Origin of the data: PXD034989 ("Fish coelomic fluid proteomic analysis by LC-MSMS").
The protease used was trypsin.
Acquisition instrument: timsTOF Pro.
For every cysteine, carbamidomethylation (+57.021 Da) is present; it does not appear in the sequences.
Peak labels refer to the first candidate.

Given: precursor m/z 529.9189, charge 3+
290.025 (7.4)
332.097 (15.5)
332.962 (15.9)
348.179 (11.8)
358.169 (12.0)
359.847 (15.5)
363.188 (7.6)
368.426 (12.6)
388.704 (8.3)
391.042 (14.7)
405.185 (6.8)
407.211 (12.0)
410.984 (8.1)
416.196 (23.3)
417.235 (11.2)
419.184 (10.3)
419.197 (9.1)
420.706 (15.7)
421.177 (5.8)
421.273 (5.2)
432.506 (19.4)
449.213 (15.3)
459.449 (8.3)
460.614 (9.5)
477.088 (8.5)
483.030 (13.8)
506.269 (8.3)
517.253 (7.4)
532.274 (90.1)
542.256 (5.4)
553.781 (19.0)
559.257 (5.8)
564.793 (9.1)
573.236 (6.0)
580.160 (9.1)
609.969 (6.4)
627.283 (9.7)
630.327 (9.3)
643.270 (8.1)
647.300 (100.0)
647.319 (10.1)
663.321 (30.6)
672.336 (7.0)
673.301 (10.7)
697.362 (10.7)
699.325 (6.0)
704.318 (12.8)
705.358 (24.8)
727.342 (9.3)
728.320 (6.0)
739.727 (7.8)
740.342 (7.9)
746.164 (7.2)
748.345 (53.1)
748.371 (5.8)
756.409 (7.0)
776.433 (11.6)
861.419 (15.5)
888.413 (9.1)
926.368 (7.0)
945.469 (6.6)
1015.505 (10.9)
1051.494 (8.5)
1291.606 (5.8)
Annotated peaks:
419.184,y3 +EDR
532.274,y4 +L
647.300,y5 +D
748.345,y6 +T
861.419,y7 +I
673.301,y11^2
420.706,b7^2
1015.505,y9-CH4SO
663.321,b6-CH4SO
Rank 1: NKHEAM[Oxidation]ITDLEDR
Conf.: 0.99
Modified residues: oxidation on M6
Calculated monoisotopic mass: 1586.7359 Da